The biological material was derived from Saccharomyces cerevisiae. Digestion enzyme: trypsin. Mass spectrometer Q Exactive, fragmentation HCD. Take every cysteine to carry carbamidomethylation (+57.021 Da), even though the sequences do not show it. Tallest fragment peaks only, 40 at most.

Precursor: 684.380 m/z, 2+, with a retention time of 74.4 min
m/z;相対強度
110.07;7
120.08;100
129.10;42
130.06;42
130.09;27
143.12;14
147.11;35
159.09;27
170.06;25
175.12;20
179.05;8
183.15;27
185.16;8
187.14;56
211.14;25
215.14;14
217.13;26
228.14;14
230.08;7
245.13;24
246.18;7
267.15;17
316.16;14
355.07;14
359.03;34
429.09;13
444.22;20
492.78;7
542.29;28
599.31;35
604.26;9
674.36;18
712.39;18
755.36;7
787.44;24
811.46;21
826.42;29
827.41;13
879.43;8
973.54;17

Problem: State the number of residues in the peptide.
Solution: A total of 14 residues.

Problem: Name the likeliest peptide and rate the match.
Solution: PFAQIVIGPPGSGK
Confidence: near certain, 99%

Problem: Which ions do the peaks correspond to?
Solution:
120.08,F immonium
129.10,y1-H2O
130.09,y1-NH3
147.11,y1
217.13,a2
245.13,b2
316.16,b3
444.22,b4
542.29,y6
599.31,y7
712.39,y8
811.46,y9

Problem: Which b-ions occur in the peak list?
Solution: b2, b3 and b4.